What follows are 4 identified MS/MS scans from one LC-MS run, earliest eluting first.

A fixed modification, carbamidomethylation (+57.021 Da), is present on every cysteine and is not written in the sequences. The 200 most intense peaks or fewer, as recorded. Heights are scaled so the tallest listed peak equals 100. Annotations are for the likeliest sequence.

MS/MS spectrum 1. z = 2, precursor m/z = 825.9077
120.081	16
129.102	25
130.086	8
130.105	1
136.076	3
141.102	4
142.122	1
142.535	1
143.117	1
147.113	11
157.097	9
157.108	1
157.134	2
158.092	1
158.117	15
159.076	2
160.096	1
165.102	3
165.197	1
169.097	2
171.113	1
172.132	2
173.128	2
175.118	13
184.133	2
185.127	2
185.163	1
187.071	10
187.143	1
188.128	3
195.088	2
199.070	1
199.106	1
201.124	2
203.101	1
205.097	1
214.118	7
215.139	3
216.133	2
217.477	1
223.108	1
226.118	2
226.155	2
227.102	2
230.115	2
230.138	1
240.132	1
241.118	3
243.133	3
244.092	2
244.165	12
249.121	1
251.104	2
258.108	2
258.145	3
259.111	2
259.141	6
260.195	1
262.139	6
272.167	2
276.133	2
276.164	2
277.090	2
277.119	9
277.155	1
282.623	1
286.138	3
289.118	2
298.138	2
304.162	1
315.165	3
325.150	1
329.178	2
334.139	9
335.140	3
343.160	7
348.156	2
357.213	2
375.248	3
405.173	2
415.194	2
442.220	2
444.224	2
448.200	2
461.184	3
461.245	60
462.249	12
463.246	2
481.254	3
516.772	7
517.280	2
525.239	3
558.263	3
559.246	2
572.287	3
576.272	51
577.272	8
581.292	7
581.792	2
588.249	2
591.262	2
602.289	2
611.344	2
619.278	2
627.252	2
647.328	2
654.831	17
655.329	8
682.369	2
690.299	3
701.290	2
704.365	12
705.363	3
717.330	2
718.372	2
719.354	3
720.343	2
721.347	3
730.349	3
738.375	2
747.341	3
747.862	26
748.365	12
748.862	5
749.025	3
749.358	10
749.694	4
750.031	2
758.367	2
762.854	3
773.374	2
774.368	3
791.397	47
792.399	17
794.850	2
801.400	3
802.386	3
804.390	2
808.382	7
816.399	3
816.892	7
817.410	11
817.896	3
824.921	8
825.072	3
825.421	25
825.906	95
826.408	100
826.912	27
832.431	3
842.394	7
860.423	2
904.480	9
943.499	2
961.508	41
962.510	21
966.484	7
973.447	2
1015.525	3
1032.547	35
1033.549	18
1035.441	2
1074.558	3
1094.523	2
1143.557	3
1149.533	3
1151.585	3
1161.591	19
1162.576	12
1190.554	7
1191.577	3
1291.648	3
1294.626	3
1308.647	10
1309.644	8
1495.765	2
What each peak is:
m/z 175.12: y1
m/z 276.16: y2
m/z 461.25: y4
m/z 576.27: y5
m/z 704.37: y6
m/z 791.40: y7
m/z 904.48: y8
m/z 961.51: y9
m/z 481.25: y9²⁺
m/z 1032.55: y10
m/z 516.77: y10²⁺
m/z 1161.59: y11
m/z 581.29: y11²⁺
m/z 1308.65: y12
m/z 654.83: y12²⁺
m/z 719.35: y13²⁺
m/z 747.86: y14²⁺
m/z 157.10: b2
m/z 214.12: b3
m/z 343.16: b4
m/z 619.28: b6
m/z 690.30: b7
m/z 747.34: b8
m/z 860.42: b9
m/z 1190.55: b12
m/z 157.11: y1-H2O
m/z 158.09: y1-NH3
m/z 259.14: y2-NH3
m/z 444.22: y4-NH3
m/z 558.26: y5-H2O
m/z 559.25: y5-NH3
m/z 773.37: y7-H2O
m/z 774.37: y7-NH3
m/z 943.50: y9-H2O
m/z 1015.53: y10-NH3
m/z 1143.56: y11-H2O
m/z 572.29: y11-H2O²⁺
m/z 1291.65: y12-NH3
m/z 325.15: b4-H2O
m/z 842.39: b9-H2O
m/z 730.35: b15-NH3²⁺
m/z 129.10: a2
m/z 315.17: a4
m/z 1162.58: a12
m/z 816.89: parent-H2O²⁺
m/z 825.91: parent²⁺
m/z 143.12: int(GI-CO)
m/z 159.08: int(GE-CO)
m/z 171.11: int(GI)
m/z 173.13: int(IS-CO)
m/z 187.07: int(GE)
m/z 201.12: int(IS)
m/z 216.13: int(SK)
m/z 230.12: int(QT)
m/z 240.13: int(GIS-H2O)
m/z 249.12: int(EF-CO)
m/z 258.11: int(EAG)
m/z 258.15: int(GIS)
m/z 277.12: int(EF)
m/z 286.14: int(VGE)
m/z 329.18: int(AGIS)
m/z 334.14: int(GEF)
m/z 348.16: int(FEA)
m/z 405.17: int(FEAG)
m/z 120.08: imm. F
m/z 130.11: a2 isotope
m/z 335.14: int(GEF) isotope
m/z 462.25: y4 isotope
m/z 577.27: y5 isotope
m/z 581.79: y11²⁺ isotope
m/z 655.33: y12²⁺ isotope
m/z 705.36: y6 isotope
m/z 748.37: y14²⁺ isotope
m/z 748.86: y14²⁺ 2nd isotope
m/z 749.36: y14²⁺ 3rd isotope
m/z 792.40: y7 isotope
m/z 826.41: parent²⁺ isotope
m/z 826.91: parent²⁺ 2nd isotope
m/z 962.51: y9 isotope
m/z 1033.55: y10 isotope
m/z 1309.64: y12 isotope
Best candidate: GVGEFEAGISKN(+0.98)GQTR - 99%
Molecular formula: C69H111N21O26
Bonds covered: 13 of 15

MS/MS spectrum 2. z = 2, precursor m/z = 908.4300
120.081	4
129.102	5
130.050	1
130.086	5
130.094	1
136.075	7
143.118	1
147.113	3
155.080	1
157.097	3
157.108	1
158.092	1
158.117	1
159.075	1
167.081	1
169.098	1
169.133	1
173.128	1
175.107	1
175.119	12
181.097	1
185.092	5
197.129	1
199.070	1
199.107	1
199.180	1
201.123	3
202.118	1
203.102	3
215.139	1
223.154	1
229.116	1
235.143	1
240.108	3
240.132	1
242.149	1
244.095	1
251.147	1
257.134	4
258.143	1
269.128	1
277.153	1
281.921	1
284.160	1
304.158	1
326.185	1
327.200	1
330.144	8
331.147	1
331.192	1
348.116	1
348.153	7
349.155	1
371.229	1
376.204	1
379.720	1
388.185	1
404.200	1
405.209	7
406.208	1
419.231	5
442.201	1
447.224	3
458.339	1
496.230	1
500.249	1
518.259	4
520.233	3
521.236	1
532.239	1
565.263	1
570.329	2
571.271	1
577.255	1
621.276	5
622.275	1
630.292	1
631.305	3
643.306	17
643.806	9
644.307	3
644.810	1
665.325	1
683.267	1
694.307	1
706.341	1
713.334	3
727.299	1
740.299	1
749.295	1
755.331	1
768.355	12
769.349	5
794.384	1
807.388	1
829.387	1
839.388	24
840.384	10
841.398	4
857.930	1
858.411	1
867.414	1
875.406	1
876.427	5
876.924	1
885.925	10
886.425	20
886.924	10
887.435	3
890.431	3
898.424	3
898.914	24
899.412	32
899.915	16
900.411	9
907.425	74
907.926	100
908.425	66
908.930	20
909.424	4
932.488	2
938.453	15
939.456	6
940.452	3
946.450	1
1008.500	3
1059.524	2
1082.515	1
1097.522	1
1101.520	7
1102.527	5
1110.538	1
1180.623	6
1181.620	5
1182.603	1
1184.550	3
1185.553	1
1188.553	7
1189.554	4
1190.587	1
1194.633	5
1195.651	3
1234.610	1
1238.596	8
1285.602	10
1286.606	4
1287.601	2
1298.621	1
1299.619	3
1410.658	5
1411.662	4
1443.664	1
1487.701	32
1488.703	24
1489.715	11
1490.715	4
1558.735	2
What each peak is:
m/z 175.12: y1
m/z 304.16: y2
m/z 405.21: y3
m/z 520.23: y4
m/z 621.28: y5
m/z 768.36: y6
m/z 839.39: y7
m/z 938.45: y8
m/z 1101.52: y9
m/z 1188.55: y10
m/z 1285.60: y11
m/z 643.31: y11²⁺
m/z 1487.70: y13
m/z 1410.66: b13
m/z 157.11: y1-H2O
m/z 158.09: y1-NH3
m/z 388.19: y3-NH3
m/z 899.41: parent-NH3²⁺
m/z 157.10: int(PS-CO)
m/z 167.08: int(PS-H2O)
m/z 175.11: int(TT-CO)
m/z 181.10: int(TP-H2O)
m/z 185.09: int(PS)
m/z 199.11: int(TP)
m/z 203.10: int(TT)
m/z 330.14: int(PSY-H2O)
m/z 348.15: int(PSY)
m/z 419.23: int(VAFT)
m/z 447.22: int(PSYV)
m/z 518.26: int(PSYVA)
m/z 665.33: int(PSYVAF)
m/z 120.08: imm. F
m/z 136.08: imm. Y
m/z 331.15: int(PSY-H2O) isotope
m/z 349.16: int(PSY) isotope
m/z 521.24: y4 isotope
m/z 622.28: y5 isotope
m/z 643.81: y11²⁺ isotope
m/z 644.31: y11²⁺ 2nd isotope
m/z 644.81: y11²⁺ 3rd isotope
m/z 899.92: parent-NH3²⁺ isotope
m/z 900.41: parent-NH3²⁺ 2nd isotope
m/z 939.46: y8 isotope
m/z 940.45: y8 2nd isotope
m/z 1102.53: y9 isotope
m/z 1189.55: y10 isotope
m/z 1286.61: y11 isotope
m/z 1287.60: y11 2nd isotope
m/z 1411.66: b13 isotope
m/z 1488.70: y13 isotope
m/z 1489.72: y13 2nd isotope
m/z 1490.72: y13 3rd isotope
Best candidate: GNRTTPSYVAFTDTER via the M+1 peak - 90%
Molecular formula: C77H119N23O28
Bonds covered: 12 of 15

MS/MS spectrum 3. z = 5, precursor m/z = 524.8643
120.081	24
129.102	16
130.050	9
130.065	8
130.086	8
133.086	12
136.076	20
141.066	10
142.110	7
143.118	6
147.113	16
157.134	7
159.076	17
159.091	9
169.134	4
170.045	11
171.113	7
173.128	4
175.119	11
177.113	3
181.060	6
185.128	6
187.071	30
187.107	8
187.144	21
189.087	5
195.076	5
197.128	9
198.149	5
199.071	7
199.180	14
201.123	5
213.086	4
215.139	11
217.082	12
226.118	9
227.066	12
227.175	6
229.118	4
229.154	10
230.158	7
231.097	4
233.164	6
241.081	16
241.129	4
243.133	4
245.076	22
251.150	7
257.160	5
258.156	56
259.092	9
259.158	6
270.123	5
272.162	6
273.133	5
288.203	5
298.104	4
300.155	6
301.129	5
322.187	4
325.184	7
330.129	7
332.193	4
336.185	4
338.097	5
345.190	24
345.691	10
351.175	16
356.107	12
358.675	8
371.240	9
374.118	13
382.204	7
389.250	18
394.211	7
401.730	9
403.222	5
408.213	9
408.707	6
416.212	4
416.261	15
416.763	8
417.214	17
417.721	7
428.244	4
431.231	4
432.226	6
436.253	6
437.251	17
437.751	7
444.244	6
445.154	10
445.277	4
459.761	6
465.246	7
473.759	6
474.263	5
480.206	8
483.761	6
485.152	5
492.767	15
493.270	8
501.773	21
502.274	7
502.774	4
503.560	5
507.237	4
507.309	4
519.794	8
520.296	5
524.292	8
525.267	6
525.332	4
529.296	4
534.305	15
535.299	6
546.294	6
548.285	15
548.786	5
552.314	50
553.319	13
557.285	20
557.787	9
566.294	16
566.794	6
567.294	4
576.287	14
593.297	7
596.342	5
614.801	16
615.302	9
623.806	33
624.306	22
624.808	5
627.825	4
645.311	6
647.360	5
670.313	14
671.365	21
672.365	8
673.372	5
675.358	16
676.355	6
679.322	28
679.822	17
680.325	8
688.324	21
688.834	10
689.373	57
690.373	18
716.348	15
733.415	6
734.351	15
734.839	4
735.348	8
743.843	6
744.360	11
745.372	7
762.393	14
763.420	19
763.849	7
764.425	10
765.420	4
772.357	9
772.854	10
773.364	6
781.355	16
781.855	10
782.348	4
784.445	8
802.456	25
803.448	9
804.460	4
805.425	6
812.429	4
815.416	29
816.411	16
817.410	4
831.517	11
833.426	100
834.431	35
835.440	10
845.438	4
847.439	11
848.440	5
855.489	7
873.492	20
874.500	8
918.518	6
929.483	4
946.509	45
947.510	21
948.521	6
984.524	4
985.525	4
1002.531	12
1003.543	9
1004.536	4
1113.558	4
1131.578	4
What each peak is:
m/z 175.12: y1
m/z 389.25: y3
m/z 552.31: y4
m/z 689.37: y5
m/z 345.19: y5²⁺
m/z 802.46: y6
m/z 401.73: y6²⁺
m/z 873.49: y7
m/z 437.25: y7²⁺
m/z 1002.53: y8
m/z 501.77: y8²⁺
m/z 1131.58: y9
m/z 566.29: y9²⁺
m/z 623.81: y10²⁺
m/z 416.21: y10³⁺
m/z 688.32: y11²⁺
m/z 781.36: y13²⁺
m/z 351.18: b3
m/z 576.29: b5
m/z 675.36: b6
m/z 762.39: b7
m/z 833.43: b8
m/z 417.21: b8²⁺
m/z 946.51: b9
m/z 473.76: b9²⁺
m/z 258.16: y2-H2O
m/z 371.24: y3-H2O
m/z 534.31: y4-H2O
m/z 671.37: y5-H2O
m/z 336.19: y5-H2O²⁺
m/z 784.45: y6-H2O
m/z 855.49: y7-H2O
m/z 428.24: y7-H2O²⁺
m/z 984.52: y8-H2O
m/z 492.77: y8-H2O²⁺
m/z 1113.56: y9-H2O
m/z 557.29: y9-H2O²⁺
m/z 614.80: y10-H2O²⁺
m/z 679.32: y11-H2O²⁺
m/z 743.84: y12-H2O²⁺
m/z 772.36: y13-H2O²⁺
m/z 772.85: y13-NH3²⁺
m/z 815.42: b8-H2O
m/z 408.21: b8-H2O²⁺
m/z 408.71: b8-NH3²⁺
m/z 929.48: b9-NH3
m/z 465.25: b9-NH3²⁺
m/z 647.36: a6
m/z 805.43: a8
m/z 918.52: a9
m/z 141.07: int(SA-H2O)
m/z 143.12: int(LG-CO)
m/z 157.13: int(AL-CO)
m/z 159.08: int(SA)
m/z 171.11: int(LG)
m/z 185.13: int(AL)
m/z 187.07: int(GE)
m/z 187.11: int(VS)
m/z 187.14: int(LT-CO)
m/z 197.13: int(LT-H2O)
m/z 199.18: int(LL-CO)
m/z 215.14: int(LT)
m/z 217.08: int(ED-CO)
m/z 226.12: int(PQ)
m/z 227.07: int(ED-H2O)
m/z 227.18: int(LL)
m/z 231.10: int(EE-CO)
m/z 241.08: int(EE-H2O)
m/z 245.08: int(ED)
m/z 251.15: int(LH)
m/z 259.09: int(EE)
m/z 272.16: int(SAL)
m/z 273.13: int(HY-CO)
m/z 300.16: int(LGE)
m/z 301.13: int(HY)
m/z 322.19: int(ALH)
m/z 325.18: int(PQV)
m/z 330.13: int(EEA)
m/z 356.11: int(EED-H2O)
m/z 374.12: int(EED)
m/z 445.15: int(DEEA)
m/z 596.34: int(PQVSAL)
m/z 136.08: imm. Y
m/z 259.16: y2-H2O isotope
m/z 345.69: y5²⁺ isotope
m/z 437.75: y7²⁺ isotope
m/z 474.26: b9²⁺ isotope
m/z 493.27: y8-H2O²⁺ isotope
m/z 502.27: y8²⁺ isotope
m/z 502.77: y8²⁺ 2nd isotope
m/z 553.32: y4 isotope
m/z 557.79: y9-H2O²⁺ isotope
m/z 566.79: y9²⁺ isotope
m/z 567.29: y9²⁺ 2nd isotope
m/z 615.30: y10-H2O²⁺ isotope
m/z 624.31: y10²⁺ isotope
m/z 624.81: y10²⁺ 2nd isotope
m/z 672.37: y5-H2O isotope
m/z 673.37: y5-H2O 2nd isotope
m/z 679.82: y11-H2O²⁺ isotope
m/z 680.33: y11-H2O²⁺ 2nd isotope
m/z 690.37: y5 isotope
m/z 781.86: y13²⁺ isotope
m/z 834.43: b8 isotope
m/z 835.44: b8 2nd isotope
m/z 874.50: y7 isotope
m/z 947.51: b9 isotope
m/z 948.52: b9 2nd isotope
m/z 985.53: y8-H2O isotope
m/z 1003.54: y8 isotope
Best candidate: VNHPQVSALLGEEDEEALHYLTR - 99%
Molecular formula: C114H178N32O39
Bonds covered: 17 of 22
Protein's organism: Homo sapiens

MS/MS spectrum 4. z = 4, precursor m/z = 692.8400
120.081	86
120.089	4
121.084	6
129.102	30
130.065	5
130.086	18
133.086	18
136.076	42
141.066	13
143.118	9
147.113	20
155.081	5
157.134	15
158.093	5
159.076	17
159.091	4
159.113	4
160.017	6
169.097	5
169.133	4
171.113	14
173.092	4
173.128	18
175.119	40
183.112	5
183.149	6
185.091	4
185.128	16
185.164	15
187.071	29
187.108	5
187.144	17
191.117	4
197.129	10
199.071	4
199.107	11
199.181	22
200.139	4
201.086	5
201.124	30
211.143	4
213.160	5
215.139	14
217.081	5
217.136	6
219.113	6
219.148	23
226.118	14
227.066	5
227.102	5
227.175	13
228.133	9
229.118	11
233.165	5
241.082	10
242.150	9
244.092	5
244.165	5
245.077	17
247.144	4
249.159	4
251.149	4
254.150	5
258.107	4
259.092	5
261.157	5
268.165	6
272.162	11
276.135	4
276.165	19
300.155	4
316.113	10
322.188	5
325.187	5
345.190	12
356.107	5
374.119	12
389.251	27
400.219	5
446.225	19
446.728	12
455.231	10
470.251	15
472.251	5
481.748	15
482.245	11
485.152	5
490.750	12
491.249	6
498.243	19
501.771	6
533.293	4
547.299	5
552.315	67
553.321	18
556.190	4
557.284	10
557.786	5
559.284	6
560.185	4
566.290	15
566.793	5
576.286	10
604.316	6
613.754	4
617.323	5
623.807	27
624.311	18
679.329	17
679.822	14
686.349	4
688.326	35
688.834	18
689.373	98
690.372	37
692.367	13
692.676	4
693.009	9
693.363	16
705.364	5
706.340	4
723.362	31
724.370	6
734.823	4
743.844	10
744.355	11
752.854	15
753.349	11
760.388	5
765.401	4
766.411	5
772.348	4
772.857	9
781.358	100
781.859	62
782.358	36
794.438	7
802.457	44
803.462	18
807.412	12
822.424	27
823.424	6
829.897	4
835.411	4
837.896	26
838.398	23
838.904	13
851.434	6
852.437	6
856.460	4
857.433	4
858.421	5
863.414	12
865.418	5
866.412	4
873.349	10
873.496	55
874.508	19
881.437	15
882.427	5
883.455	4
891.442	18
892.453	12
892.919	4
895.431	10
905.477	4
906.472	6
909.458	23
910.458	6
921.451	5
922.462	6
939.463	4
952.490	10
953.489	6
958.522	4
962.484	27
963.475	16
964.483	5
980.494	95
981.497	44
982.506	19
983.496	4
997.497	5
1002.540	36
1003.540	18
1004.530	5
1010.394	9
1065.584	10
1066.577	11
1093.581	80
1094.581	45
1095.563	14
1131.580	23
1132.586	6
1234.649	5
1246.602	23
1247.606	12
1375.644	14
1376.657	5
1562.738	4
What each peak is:
m/z 175.12: y1
m/z 276.17: y2
m/z 389.25: y3
m/z 552.32: y4
m/z 689.37: y5
m/z 345.19: y5²⁺
m/z 802.46: y6
m/z 873.50: y7
m/z 1002.54: y8
m/z 501.77: y8²⁺
m/z 1131.58: y9
m/z 566.29: y9²⁺
m/z 1246.60: y10
m/z 623.81: y10²⁺
m/z 1375.64: y11
m/z 688.33: y11²⁺
m/z 752.85: y12²⁺
m/z 781.36: y13²⁺
m/z 837.90: y14²⁺
m/z 247.14: b2
m/z 498.24: b4
m/z 723.36: b6
m/z 822.42: b7
m/z 909.46: b8
m/z 455.23: b8²⁺
m/z 980.49: b9
m/z 490.75: b9²⁺
m/z 1093.58: b10
m/z 547.30: b10²⁺
m/z 158.09: y1-NH3
m/z 856.46: y7-NH3
m/z 557.28: y9-H2O²⁺
m/z 679.33: y11-H2O²⁺
m/z 679.82: y11-NH3²⁺
m/z 743.84: y12-H2O²⁺
m/z 772.35: y13-H2O²⁺
m/z 772.86: y13-NH3²⁺
m/z 921.45: y16-NH3²⁺
m/z 706.34: b6-NH3
m/z 891.44: b8-H2O
m/z 446.23: b8-H2O²⁺
m/z 962.48: b9-H2O
m/z 963.48: b9-NH3
m/z 481.75: b9-H2O²⁺
m/z 219.15: a2
m/z 470.25: a4
m/z 1065.58: a10
m/z 141.07: int(SA-H2O)
m/z 143.12: int(LG-CO)
m/z 157.13: int(AL-CO)
m/z 159.08: int(SA)
m/z 159.11: int(VS-CO)
m/z 169.10: int(VS-H2O)
m/z 171.11: int(LG)
m/z 173.09: int(EA-CO)
m/z 185.13: int(AL)
m/z 187.07: int(GE)
m/z 187.11: int(VS)
m/z 187.14: int(LT-CO)
m/z 197.13: int(LT-H2O)
m/z 199.18: int(LL-CO)
m/z 200.14: int(QV-CO)
m/z 201.09: int(EA)
m/z 215.14: int(LT)
m/z 217.08: int(ED-CO)
m/z 226.12: int(PQ)
m/z 227.07: int(ED-H2O)
m/z 227.18: int(LL)
m/z 228.13: int(QV)
m/z 241.08: int(EE-H2O)
m/z 245.08: int(ED)
m/z 251.15: int(LH)
m/z 254.15: int(SAL-H2O)
m/z 259.09: int(EE)
m/z 272.16: int(SAL)
m/z 300.16: int(LGE)
m/z 316.11: int(GEE)
m/z 322.19: int(ALH)
m/z 325.19: int(PQV)
m/z 356.11: int(EED-H2O)
m/z 374.12: int(EED)
m/z 120.08: imm. F
m/z 136.08: imm. Y
m/z 121.08: imm. F isotope
m/z 446.73: b8-H2O²⁺ isotope
m/z 482.25: b9-H2O²⁺ isotope
m/z 491.25: b9²⁺ isotope
m/z 553.32: y4 isotope
m/z 557.79: y9-H2O²⁺ isotope
m/z 566.79: y9²⁺ isotope
m/z 624.31: y10²⁺ isotope
m/z 690.37: y5 isotope
m/z 724.37: b6 isotope
m/z 753.35: y12²⁺ isotope
m/z 781.86: y13²⁺ isotope
m/z 782.36: y13²⁺ 2nd isotope
m/z 803.46: y6 isotope
m/z 823.42: b7 isotope
m/z 838.40: y14²⁺ isotope
m/z 838.90: y14²⁺ 2nd isotope
m/z 874.51: y7 isotope
m/z 910.46: b8 isotope
m/z 964.48: b9-NH3 isotope
m/z 981.50: b9 isotope
m/z 982.51: b9 2nd isotope
m/z 1003.54: y8 isotope
m/z 1094.58: b10 isotope
m/z 1132.59: y9 isotope
m/z 1247.61: y10 isotope
m/z 1376.66: y11 isotope
Best candidate: FVNHPQVSALLGEEDEEALHYLTR via the M+1 peak - 90%
Molecular formula: C123H187N33O40
Bonds covered: 20 of 23
Protein's organism: Homo sapiens

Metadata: This sample is of Homo sapiens origin. The data were collected using HCD fragmentation.